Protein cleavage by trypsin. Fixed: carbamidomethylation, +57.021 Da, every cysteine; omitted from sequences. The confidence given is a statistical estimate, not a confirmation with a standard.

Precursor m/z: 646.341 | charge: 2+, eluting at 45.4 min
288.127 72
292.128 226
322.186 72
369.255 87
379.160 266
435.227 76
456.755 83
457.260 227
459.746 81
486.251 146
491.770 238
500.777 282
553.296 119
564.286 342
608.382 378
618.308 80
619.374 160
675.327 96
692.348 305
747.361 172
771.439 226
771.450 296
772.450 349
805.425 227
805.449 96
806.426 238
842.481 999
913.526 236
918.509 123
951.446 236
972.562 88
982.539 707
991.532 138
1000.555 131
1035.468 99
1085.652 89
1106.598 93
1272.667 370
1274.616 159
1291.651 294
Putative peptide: LRVPAAYAASLC (0.99)
Taxon: Homo sapiens | Observed mass: 1290.667 Da | Residues whose order the peaks leave open: L1-V3, P4-A6, L11-C12
Peak assignments: [(292.128, "y2"), (369.255, "b3"), (379.160, "y3"), (457.260, "b9++"), (491.770, "b10-H2O++"), (500.777, "b10++"), (608.382, "b6"), (771.450, "b7"), (842.481, "b8"), (913.526, "b9"), (982.539, "b10-H2O"), (1000.555, "b10")]